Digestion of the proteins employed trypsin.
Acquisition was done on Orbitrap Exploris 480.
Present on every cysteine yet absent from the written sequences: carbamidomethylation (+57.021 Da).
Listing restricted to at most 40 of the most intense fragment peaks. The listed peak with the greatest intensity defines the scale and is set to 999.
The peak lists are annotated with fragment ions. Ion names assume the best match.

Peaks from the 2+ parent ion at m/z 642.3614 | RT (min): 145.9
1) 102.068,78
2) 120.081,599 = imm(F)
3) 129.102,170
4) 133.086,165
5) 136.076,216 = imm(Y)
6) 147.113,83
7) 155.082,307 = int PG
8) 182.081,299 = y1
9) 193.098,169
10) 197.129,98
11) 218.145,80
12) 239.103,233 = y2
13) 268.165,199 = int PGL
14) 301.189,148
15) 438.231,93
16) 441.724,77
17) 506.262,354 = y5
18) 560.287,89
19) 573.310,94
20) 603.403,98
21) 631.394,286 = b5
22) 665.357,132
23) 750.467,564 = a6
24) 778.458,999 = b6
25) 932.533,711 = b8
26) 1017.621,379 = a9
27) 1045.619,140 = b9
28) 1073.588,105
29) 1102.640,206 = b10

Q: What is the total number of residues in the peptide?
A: Length: 11 residues.

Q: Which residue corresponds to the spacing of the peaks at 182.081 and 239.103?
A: The peaks are 57.022 apart, matching glycine (G) with residue mass 57.021.

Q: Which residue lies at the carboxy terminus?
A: Y, that is, tyrosine.

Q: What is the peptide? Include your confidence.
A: RLFTLFPGLGY
ID confidence: 99%

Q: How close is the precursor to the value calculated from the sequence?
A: That is an error of +0.7 ppm, since the calculated m/z is 642.3610.

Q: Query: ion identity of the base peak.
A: m/z 778.458 corresponds to b6, i.e. the first 6 residues (RLFTLF), charge 1+.

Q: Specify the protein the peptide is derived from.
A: Mitochondrial GTP/GDP carrier protein 1 (GGC1, P38988), residues 67 to 77.

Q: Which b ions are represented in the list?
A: b5, b6, b8, b9 and b10.